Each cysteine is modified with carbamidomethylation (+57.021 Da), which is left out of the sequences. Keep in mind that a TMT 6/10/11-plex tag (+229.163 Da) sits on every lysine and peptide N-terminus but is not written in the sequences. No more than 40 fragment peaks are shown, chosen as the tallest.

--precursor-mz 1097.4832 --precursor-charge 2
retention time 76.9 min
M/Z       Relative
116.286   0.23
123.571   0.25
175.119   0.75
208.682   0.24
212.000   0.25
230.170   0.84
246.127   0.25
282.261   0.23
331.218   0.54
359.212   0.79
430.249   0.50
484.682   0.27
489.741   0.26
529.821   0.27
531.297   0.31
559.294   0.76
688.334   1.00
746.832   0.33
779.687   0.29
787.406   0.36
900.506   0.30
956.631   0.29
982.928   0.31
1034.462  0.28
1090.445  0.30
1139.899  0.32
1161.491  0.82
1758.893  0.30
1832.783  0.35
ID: EAEEVMDAGCQESAGPER
Estimated confidence: 0.90
Formula: C84[13C]4H141N24[15N]O36S2 | Error: +0.1 ppm | Explained intensity: 56% | Protein: Ribonucleases P/MRP protein subunit POP1 (POP1, Q99575) | Precursor neutral mass: 2192.952 Da
Peak identities:
ion	m/z
y1	175.12
cleaved tag	230.17
a1	331.22
b1	359.21
b2	430.25
a3	531.30
b3	559.29
b4	688.33
b5	787.41
y11	1161.49

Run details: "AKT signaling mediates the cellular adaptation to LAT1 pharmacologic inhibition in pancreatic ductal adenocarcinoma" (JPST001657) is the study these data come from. The biological source of the sample is Homo sapiens. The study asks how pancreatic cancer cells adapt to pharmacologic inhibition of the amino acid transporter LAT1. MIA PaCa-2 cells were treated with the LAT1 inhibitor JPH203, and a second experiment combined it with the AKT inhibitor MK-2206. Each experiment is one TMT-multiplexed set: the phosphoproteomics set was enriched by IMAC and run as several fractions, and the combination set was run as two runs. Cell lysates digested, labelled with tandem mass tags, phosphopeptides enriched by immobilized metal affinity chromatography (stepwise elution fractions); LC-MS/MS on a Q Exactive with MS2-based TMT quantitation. Sample conditions: strain: MIA PaCa-2; material: cells. The proteins had been digested by trypsin. Acquisition was done on Q Exactive.